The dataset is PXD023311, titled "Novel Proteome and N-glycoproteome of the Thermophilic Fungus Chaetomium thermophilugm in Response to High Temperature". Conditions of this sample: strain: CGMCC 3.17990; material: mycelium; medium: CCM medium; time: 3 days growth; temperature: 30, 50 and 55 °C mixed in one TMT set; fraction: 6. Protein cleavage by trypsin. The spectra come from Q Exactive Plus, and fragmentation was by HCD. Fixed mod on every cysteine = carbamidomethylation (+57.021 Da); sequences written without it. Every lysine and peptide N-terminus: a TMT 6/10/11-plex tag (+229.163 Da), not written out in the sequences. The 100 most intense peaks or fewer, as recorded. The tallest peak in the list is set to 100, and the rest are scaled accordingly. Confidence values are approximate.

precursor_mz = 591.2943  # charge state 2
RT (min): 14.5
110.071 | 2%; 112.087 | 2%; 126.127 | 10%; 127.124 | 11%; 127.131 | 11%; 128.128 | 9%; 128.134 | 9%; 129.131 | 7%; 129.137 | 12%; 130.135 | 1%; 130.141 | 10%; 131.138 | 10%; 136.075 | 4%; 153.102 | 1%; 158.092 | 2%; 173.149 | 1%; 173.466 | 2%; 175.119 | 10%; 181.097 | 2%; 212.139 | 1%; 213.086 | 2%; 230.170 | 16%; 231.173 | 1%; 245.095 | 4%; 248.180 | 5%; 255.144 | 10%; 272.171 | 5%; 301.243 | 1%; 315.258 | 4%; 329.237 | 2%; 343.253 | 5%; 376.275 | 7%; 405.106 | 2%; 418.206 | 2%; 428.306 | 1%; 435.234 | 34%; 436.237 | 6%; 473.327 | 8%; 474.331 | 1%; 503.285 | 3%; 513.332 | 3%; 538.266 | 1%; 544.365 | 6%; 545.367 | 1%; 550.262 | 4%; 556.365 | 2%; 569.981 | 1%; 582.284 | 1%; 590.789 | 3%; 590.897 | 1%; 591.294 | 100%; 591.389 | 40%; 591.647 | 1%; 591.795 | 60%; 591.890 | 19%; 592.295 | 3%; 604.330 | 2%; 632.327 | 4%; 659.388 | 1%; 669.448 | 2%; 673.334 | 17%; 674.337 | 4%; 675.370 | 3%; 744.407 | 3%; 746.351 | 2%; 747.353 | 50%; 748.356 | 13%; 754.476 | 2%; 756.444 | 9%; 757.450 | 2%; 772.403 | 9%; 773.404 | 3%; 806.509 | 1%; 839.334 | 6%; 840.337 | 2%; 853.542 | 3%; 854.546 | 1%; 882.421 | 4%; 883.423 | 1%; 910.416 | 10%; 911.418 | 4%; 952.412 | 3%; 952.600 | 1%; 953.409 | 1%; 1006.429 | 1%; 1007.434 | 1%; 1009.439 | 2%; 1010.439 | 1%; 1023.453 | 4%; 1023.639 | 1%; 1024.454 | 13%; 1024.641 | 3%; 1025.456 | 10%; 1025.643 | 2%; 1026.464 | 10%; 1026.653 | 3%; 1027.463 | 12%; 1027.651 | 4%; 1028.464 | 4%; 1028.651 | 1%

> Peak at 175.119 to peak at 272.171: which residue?
Observed 97.052, residue mass 97.053, matched to proline (P).

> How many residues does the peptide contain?
Residue count: 7.

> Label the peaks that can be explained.
- imm R-NH3, 112.09
- reporter ion, 126.13
- reporter ion, 127.12
- reporter ion, 127.13
- reporter ion, 128.13
- reporter ion, 128.13
- reporter ion, 129.13
- reporter ion, 129.14
- reporter ion, 130.14
- reporter ion, 130.14
- reporter ion, 131.14
- imm Y, 136.08
- y1-NH3, 158.09
- y1, 175.12
- cleaved tag, 230.17
- cleaved tag isotope, 231.17
- y2-NH3, 255.14
- y2, 272.17
- a1, 315.26
- b1, 343.25
- int(CED), 405.11
- y3-NH3, 418.21
- y3, 435.23
- y3 isotope, 436.24
- b2, 503.29
- y4, 550.26
- precursor-H2O++, 582.28
- precursor++, 591.29
- precursor++ isotope, 591.80
- precursor++ 2nd isotope, 592.30
- a3, 604.33
- b3, 632.33
- b4, 747.35
- b4 isotope, 748.36
- y6, 839.33
- y6 isotope, 840.34
- a5, 882.42
- a5 isotope, 883.42
- b5, 910.42
- b5 isotope, 911.42

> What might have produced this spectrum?
1. ICEDYPR	0.99
Probably co-isolated: AQEDVPM[+15.9949]PDAPK, charge 3, m/z 591.31; its peaks: y1 376.28, y2 473.33, y3 544.37, y4 659.39, b4 673.33, y5 756.44, b5 772.40